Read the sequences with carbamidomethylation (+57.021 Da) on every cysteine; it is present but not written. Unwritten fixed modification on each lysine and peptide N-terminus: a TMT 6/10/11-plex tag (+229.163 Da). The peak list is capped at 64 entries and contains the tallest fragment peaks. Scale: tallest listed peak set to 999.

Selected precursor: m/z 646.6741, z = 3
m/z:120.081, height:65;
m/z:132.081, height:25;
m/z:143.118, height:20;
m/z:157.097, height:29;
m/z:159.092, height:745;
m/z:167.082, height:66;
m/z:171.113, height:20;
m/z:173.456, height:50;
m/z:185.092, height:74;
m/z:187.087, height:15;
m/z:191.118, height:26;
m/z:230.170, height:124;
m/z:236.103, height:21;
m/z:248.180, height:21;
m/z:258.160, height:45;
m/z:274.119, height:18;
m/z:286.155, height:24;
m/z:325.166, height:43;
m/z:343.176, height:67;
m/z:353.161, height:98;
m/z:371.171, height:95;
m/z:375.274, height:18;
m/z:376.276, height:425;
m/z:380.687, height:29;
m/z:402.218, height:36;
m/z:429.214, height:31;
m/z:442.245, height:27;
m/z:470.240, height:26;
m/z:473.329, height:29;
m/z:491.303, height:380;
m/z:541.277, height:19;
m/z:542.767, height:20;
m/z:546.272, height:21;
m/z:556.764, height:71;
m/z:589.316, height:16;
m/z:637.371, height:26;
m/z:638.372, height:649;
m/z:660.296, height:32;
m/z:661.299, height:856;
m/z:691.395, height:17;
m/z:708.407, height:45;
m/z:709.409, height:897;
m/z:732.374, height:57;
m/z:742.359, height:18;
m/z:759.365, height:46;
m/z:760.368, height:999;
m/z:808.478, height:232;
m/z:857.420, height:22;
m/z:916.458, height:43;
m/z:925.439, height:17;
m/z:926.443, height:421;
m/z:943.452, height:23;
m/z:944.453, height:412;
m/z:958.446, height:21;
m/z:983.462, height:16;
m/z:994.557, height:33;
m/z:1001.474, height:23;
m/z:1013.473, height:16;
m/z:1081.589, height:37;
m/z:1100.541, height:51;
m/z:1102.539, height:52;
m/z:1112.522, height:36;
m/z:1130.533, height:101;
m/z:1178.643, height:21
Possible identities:
1. GDGSDVPSWVAFDK (near certain)
Elemental formula: C82[13C]8H134N18[15N]2O27 | Monoisotopic mass: 1936.9936 Da | Error: +3.5 ppm | Share of listed intensity explained: 90% | Species: Homo sapiens | Precursor neutral mass: 1937.000 Da | Order taken from the database: G1-D2, G3-S4
Fragment ions:
y1: 376.276
y2: 491.303
y3: 638.372
y4: 709.409
y5: 808.478
y6: 994.557
y7: 1081.589
y8: 1178.643
b2: 402.218
b4: 546.272
b5: 661.299
b6: 760.368
b7: 857.420
b8: 944.453
b9: 1130.533
y4-H2O: 691.395
b6-H2O: 742.359
b8-H2O: 926.443
b9-H2O: 1112.522
a6: 732.374
a8: 916.458
a9: 1102.539
int VA-CO: 143.118
int PS-CO: 157.097
int PS-H2O: 167.082
int VA: 171.113
int PS: 185.092
int WV-CO: 258.160
int SW: 274.119
int WV: 286.155
int PSW-H2O: 353.161
int PSW: 371.171
int VPSW: 470.240
int PSWVA: 541.277
imm(F): 120.081
imm(W): 159.092
intact tag: 230.170

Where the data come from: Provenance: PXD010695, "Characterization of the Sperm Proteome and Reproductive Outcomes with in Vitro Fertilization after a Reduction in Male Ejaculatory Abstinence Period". The sample was prepared from Homo sapiens. The study asks why semen from a short ejaculatory abstinence gives better sperm quality and IVF outcomes. Normal men gave a semen sample after 3–7 days of abstinence and a second one after 1–3 hours, and sperm proteomes and protein lysine modifications were compared between the two abstinence periods. Sample details: material: sperm from semen; clinical group: normal. Protein cleavage by trypsin. Fragmentation by HCD; spectra measured on Orbitrap Fusion.